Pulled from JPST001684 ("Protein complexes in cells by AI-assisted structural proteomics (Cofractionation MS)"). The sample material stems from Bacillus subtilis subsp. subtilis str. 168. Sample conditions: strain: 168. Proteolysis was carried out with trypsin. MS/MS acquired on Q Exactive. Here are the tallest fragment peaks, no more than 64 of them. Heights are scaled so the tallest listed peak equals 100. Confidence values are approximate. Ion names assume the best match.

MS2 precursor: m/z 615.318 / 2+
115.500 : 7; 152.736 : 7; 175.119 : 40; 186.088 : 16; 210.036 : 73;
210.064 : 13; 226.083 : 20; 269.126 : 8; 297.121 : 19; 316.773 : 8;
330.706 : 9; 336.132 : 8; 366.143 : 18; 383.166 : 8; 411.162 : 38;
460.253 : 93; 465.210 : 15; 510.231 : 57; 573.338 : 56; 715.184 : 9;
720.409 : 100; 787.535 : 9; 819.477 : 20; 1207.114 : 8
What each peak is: [(175.12, "y1 +R"), (460.25, "y4 +GID"), (573.34, "y5 +I"), (720.41, "y6 +F"), (819.48, "y7 +V"), (226.08, "b2 +[-17.0265]-QN"), (297.12, "b3 +A"), (411.16, "b4 +N"), (510.23, "b5 +V"), (269.13, "a3"), (383.17, "a4"), (186.09, "internal NA")]
Candidates, best first:
1. [-17.0265]-QNANVFIGIDR - secure
Modifications: cyclisation to pyroglutamate on the N-terminus
Molecular formula: C54H84N16O17
Calculated mass: 1228.6200 Da
Backbone bonds with an ion: 7 of 10
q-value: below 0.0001
Measured neutral mass: 1228.621 Da
Order not fixed by the main ion series: Q1-N2, G8-D10